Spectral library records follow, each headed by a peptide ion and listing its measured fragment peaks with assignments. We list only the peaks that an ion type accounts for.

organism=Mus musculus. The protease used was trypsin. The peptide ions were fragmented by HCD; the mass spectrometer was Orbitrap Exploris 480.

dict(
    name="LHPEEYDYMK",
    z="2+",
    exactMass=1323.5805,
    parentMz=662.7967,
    ions=[(251.150, 100, "b2"), (1074.445, 81, "y8"), (110.071, 53, "imm H"), (223.155, 39, "a2"), (136.076, 23, "imm Y"), (129.102, 20, "y1-H2O"), (147.112, 17, "y1"), (356.145, 15, "int(PEE)"), (797.302, 14, "int(PEEYDY)"), (441.216, 12, "y3"), (556.242, 11, "y4"), (227.102, 11, "int(PE)"), (130.086, 9, "y1-NH3"), (719.303, 9, "y5"), (848.363, 8, "y6"), (278.151, 8, "y2"), (977.397, 7, "y7"), (519.207, 7, "int(PEEY)"), (606.258, 6, "y9(2+)"), (199.108, 6, "int(PE-CO)"), (597.251, 5, "y9-H2O(2+)"), (537.730, 5, "y8(2+)"), (1056.438, 5, "y8-H2O")]
)
Confidence in the match: 99%